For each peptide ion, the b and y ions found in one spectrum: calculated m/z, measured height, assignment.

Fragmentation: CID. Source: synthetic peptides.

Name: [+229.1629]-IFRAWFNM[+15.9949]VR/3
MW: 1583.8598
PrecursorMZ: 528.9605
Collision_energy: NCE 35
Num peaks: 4
582.829 67 b7²⁺
656.347 67 b8²⁺
682.334 100 y5
705.881 67 b9²⁺

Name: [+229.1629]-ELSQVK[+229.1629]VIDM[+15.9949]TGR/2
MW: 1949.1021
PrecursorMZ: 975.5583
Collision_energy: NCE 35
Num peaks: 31
333.188 2 y3
359.213 8 b1
472.297 8 b2
480.223 24 y4
559.329 5 b3
572.361 2 b6²⁺
595.250 4 y5
621.895 4 b7²⁺
678.437 4 b8²⁺
687.387 11 b4
696.398 1 y10²⁺
708.334 8 y6
735.950 13 b9²⁺
739.914 2 y11²⁺
786.456 14 b5
796.456 19 y12²⁺
807.403 5 y7
809.468 1 b10²⁺
859.992 2 b11²⁺
888.503 4 b12²⁺
1143.714 13 b6
1164.661 7 y8
1242.782 12 b7
1263.729 4 y9
1355.866 11 b8
1391.788 2 y10
1470.893 100 b9
1478.820 4 y11
1591.904 3 y12
1617.929 1 b10
1775.998 2 b12

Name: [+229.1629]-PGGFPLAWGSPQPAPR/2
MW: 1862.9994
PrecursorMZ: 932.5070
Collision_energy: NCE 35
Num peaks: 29
343.209 3 y3
384.244 9 b2
440.262 9 y4
441.266 24 b3
588.334 48 b4
590.317 2 y11²⁺
638.844 1 y12²⁺
665.373 16 y6
685.387 6 b5
712.378 2 y13²⁺
752.405 7 y7
769.399 2 y15²⁺
798.471 22 b6
809.426 30 y8
869.508 35 b7
995.506 27 y9
1055.588 15 b8
1066.543 19 y10
1112.609 9 b9
1179.627 8 y11
1199.641 21 b10
1276.680 100 y12
1423.748 9 y13
1424.752 19 b12
1480.770 7 y14
1521.805 2 b13
1537.791 8 y15
1592.842 6 b14
1689.895 5 b15

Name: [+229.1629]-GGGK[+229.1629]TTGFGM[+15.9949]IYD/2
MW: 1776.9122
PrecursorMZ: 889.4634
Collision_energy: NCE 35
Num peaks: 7
582.843 22 b8²⁺
611.353 33 b9²⁺
684.871 100 b10²⁺
741.413 56 b11²⁺
822.945 89 b12²⁺
859.540 22 b5
960.588 11 b6

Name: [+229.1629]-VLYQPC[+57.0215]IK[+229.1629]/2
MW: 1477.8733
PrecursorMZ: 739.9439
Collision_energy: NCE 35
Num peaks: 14
329.239 37 b1
373.725 1 y4²⁺
376.276 25 y1
442.323 44 b2
489.360 12 y2
605.386 56 b3
649.390 9 y3
733.445 66 b4
746.443 100 y4
874.502 21 y5
990.528 6 b6
1037.565 46 y6
1103.612 12 b7
1150.649 49 y7